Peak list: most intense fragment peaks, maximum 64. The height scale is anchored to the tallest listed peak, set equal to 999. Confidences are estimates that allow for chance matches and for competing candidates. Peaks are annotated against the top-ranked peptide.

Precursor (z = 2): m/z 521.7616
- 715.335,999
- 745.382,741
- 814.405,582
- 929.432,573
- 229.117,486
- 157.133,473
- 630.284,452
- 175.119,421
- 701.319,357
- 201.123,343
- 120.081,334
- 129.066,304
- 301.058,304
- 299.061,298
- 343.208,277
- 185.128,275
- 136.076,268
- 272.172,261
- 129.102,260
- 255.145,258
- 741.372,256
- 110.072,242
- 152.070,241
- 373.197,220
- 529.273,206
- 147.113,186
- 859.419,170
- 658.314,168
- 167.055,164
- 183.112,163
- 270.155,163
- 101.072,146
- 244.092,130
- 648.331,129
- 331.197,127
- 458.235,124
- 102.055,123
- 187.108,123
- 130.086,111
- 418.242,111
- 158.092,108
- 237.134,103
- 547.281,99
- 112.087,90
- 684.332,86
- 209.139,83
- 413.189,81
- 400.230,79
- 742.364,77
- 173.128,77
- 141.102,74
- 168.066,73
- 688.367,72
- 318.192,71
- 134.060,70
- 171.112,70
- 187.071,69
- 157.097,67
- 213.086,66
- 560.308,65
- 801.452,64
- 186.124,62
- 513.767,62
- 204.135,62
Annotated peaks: 175.119: y1, 272.172: y2, 400.230: y3, 529.273: y4, 658.314: y5, 715.335: y6, 814.405: y7, 929.432: y8, 229.117: b2, 158.092: y1-NH3, 255.145: y2-NH3, 201.123: a2, 101.072: immonium Q, 102.055: immonium E, 112.087: immonium R-NH3
Leading candidate: IDVGEEQPR
Reliability: 0.99
Modifications: none | Mass error: -0.4 ppm | Backbone bonds with an ion: 8 of 8 | Taxon: Danio rerio | Precursor neutral mass: 1041.509 Da | Order taken from the database: none

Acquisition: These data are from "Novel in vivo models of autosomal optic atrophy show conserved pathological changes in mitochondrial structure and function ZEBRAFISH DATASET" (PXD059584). The origin of the sample is Danio rerio. Sample conditions: material: larval heads. Protein digestion was performed with trypsin. The spectra were recorded on Q Exactive. Fragment m/z values are singly charged equivalents where a charge could be assigned, and as recorded otherwise.